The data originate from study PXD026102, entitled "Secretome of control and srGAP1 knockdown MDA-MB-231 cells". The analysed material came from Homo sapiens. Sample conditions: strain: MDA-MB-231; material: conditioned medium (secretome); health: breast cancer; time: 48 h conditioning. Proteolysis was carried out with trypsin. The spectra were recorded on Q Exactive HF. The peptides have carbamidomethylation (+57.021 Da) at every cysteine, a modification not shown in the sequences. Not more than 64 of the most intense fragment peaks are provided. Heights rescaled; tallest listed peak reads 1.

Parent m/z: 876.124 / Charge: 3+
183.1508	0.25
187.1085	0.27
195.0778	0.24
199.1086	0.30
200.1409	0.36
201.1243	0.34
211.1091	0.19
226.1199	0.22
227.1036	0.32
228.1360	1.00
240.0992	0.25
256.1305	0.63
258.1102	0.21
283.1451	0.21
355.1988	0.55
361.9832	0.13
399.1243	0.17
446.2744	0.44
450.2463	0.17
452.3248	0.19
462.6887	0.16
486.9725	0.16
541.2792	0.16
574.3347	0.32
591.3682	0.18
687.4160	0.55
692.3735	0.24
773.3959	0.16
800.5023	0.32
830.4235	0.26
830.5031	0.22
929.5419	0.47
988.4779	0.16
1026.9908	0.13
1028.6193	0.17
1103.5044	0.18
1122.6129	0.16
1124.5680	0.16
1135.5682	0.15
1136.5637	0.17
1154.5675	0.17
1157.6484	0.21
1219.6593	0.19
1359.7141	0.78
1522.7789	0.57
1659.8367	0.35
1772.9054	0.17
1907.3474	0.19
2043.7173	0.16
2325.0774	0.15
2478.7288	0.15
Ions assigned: a2 228.1360, b2 256.1305, b3 355.1988, y4 446.2744, b4 541.2792, y5 574.3347, y6 687.4160, y7 800.5023, y14^2 830.4235, y8 929.5419, y9 1028.6193, y20^2 1136.5637, y10 1157.6484, y12 1359.7141, y13 1522.7789, y14 1659.8367, y15 1772.9054
Top candidate: (+27.99)-NLVWNAGALHYSDEVEIIQGLTR (medium)